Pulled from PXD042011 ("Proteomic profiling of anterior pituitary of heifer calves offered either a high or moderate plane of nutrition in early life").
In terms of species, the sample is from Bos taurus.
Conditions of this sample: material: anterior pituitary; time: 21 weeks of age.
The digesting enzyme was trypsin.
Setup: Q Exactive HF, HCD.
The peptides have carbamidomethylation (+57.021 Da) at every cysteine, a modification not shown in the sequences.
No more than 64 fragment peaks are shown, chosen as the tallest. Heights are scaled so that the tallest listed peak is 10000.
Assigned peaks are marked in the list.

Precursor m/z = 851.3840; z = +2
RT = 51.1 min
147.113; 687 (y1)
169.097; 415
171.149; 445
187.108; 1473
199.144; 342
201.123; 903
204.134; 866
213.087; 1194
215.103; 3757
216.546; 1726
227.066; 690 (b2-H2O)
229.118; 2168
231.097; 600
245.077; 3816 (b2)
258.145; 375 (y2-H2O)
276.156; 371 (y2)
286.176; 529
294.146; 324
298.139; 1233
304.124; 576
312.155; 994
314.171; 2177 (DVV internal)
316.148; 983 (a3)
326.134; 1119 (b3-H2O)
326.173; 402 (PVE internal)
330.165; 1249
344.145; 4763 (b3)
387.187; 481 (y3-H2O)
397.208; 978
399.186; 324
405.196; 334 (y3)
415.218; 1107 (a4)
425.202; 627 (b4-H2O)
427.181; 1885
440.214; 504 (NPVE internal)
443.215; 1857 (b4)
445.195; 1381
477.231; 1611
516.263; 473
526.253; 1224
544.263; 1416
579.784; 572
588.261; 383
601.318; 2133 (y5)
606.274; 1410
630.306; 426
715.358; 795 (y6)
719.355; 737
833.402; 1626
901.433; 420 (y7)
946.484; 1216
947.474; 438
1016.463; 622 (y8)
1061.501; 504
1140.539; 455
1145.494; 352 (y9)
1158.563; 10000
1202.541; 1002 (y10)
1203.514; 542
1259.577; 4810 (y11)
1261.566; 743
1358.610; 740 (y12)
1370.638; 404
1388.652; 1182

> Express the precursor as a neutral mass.
Evaluating 2 × (m/z − 1.00728) gives 1700.753 Da.

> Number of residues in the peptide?
It contains 15 residues.

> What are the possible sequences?
EDVVGGEDWNPVEEK
Confidence: high, 99%

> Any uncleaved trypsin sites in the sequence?
No missed cleavages.

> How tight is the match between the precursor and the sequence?
Compared with the calculated m/z (851.3838), the error amounts to +0.3 ppm.